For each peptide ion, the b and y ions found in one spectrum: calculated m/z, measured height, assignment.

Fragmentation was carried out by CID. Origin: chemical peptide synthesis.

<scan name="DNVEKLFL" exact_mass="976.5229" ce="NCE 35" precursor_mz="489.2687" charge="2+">
<ms2>
  <peak moz="230.077" rel="434" annotation="b2"/>
  <peak moz="260.678" rel="8" annotation="y4^2"/>
  <peak moz="279.170" rel="318" annotation="y2"/>
  <peak moz="325.200" rel="11" annotation="y5^2"/>
  <peak moz="329.146" rel="256" annotation="b3"/>
  <peak moz="350.187" rel="13" annotation="b6^2"/>
  <peak moz="392.254" rel="117" annotation="y3"/>
  <peak moz="423.721" rel="228" annotation="b7^2"/>
  <peak moz="431.755" rel="44" annotation="y7^2"/>
  <peak moz="458.188" rel="189" annotation="b4"/>
  <peak moz="520.349" rel="200" annotation="y4"/>
  <peak moz="586.283" rel="99" annotation="b5"/>
  <peak moz="649.392" rel="999" annotation="y5"/>
  <peak moz="699.367" rel="370" annotation="b6"/>
  <peak moz="748.460" rel="471" annotation="y6"/>
  <peak moz="846.436" rel="816" annotation="b7"/>
  <peak moz="862.503" rel="16" annotation="y7"/>
</ms2>
</scan>

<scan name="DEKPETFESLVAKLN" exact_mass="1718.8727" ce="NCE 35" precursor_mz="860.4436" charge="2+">
<ms2>
  <peak moz="245.077" rel="3" annotation="b2"/>
  <peak moz="246.145" rel="2" annotation="y2"/>
  <peak moz="373.172" rel="29" annotation="b3"/>
  <peak moz="374.240" rel="74" annotation="y3"/>
  <peak moz="424.195" rel="4" annotation="b7^2"/>
  <peak moz="437.256" rel="4" annotation="y8^2"/>
  <peak moz="445.277" rel="114" annotation="y4"/>
  <peak moz="470.225" rel="12" annotation="b4"/>
  <peak moz="532.233" rel="10" annotation="b9^2"/>
  <peak moz="544.345" rel="69" annotation="y5"/>
  <peak moz="561.314" rel="4" annotation="y10^2"/>
  <peak moz="588.775" rel="15" annotation="b10^2"/>
  <peak moz="599.267" rel="56" annotation="b5"/>
  <peak moz="625.835" rel="6" annotation="y11^2"/>
  <peak moz="638.309" rel="24" annotation="b11^2"/>
  <peak moz="657.429" rel="36" annotation="y6"/>
  <peak moz="673.827" rel="17" annotation="b12^2"/>
  <peak moz="674.361" rel="83" annotation="y12^2"/>
  <peak moz="700.315" rel="42" annotation="b6"/>
  <peak moz="738.409" rel="293" annotation="y13^2"/>
  <peak moz="744.461" rel="88" annotation="y7"/>
  <peak moz="794.417" rel="999" annotation="b14^2"/>
  <peak moz="802.930" rel="870" annotation="y14^2"/>
  <peak moz="847.383" rel="44" annotation="b7"/>
  <peak moz="873.504" rel="30" annotation="y8"/>
  <peak moz="976.426" rel="99" annotation="b8"/>
  <peak moz="1020.572" rel="50" annotation="y9"/>
  <peak moz="1063.458" rel="44" annotation="b9"/>
  <peak moz="1121.620" rel="69" annotation="y10"/>
  <peak moz="1176.542" rel="153" annotation="b10"/>
  <peak moz="1250.663" rel="23" annotation="y11"/>
  <peak moz="1275.610" rel="264" annotation="b11"/>
  <peak moz="1346.647" rel="263" annotation="b12"/>
  <peak moz="1347.715" rel="783" annotation="y12"/>
  <peak moz="1474.742" rel="44" annotation="b13"/>
  <peak moz="1475.810" rel="38" annotation="y13"/>
  <peak moz="1587.826" rel="2" annotation="b14"/>
  <peak moz="1604.853" rel="1" annotation="y14"/>
</ms2>
</scan>

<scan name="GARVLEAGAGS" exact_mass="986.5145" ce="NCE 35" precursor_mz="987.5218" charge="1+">
<ms2>
  <peak moz="285.167" rel="23" annotation="b3"/>
  <peak moz="291.130" rel="1" annotation="y4"/>
  <peak moz="362.167" rel="6" annotation="y5"/>
  <peak moz="384.235" rel="33" annotation="b4"/>
  <peak moz="491.210" rel="10" annotation="y6"/>
  <peak moz="497.319" rel="80" annotation="b5"/>
  <peak moz="604.294" rel="10" annotation="y7"/>
  <peak moz="626.362" rel="539" annotation="b6"/>
  <peak moz="697.399" rel="70" annotation="b7"/>
  <peak moz="703.362" rel="8" annotation="y8"/>
  <peak moz="754.421" rel="84" annotation="b8"/>
  <peak moz="825.458" rel="80" annotation="b9"/>
  <peak moz="859.463" rel="83" annotation="y9"/>
  <peak moz="882.479" rel="999" annotation="b10"/>
  <peak moz="930.500" rel="23" annotation="y10"/>
</ms2>
</scan>